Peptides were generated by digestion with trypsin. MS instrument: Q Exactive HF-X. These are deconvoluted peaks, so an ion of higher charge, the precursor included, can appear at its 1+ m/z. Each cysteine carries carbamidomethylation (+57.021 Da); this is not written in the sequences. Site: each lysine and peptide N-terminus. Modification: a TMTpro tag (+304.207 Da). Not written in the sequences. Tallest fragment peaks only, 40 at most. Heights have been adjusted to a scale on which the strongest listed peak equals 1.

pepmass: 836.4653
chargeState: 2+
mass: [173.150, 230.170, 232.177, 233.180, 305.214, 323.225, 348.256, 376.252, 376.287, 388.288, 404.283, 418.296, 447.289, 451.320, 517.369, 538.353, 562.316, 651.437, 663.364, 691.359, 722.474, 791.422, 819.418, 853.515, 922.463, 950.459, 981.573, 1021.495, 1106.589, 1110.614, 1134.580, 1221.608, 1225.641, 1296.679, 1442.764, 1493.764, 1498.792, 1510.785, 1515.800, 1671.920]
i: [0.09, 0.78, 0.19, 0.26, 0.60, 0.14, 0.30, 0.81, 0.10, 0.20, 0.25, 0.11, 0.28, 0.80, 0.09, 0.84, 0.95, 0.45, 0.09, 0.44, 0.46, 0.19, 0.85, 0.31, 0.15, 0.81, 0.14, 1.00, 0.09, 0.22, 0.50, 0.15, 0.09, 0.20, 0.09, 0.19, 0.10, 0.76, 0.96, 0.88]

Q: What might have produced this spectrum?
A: AADEQMALSK (confidence 0.99)

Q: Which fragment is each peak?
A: 1021.50 b7; 562.32 b3; 1671.92 precursor; 819.42 b5; 538.35 y2; 950.46 b6; 376.25 b1; 451.32 y1; 305.21 cleaved tag; 1134.58 b8; 722.47 y4; 651.44 y3; 691.36 b4; 853.52 y5; 348.26 a1; 447.29 b2; 1110.61 y7; 1296.68 y9; 791.42 a5; 922.46 a6; 1221.61 b9; 981.57 y6; 663.36 a4; 1225.64 y8; 1106.59 a8

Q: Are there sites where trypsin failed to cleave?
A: Count: 0.

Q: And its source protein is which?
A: Cardiomyopathy-associated protein 5 (CMYA5, Q8N3K9), residues 1194 to 1203.

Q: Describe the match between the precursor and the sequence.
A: From the calculated m/z, 836.4652, an error of +0.1 ppm follows.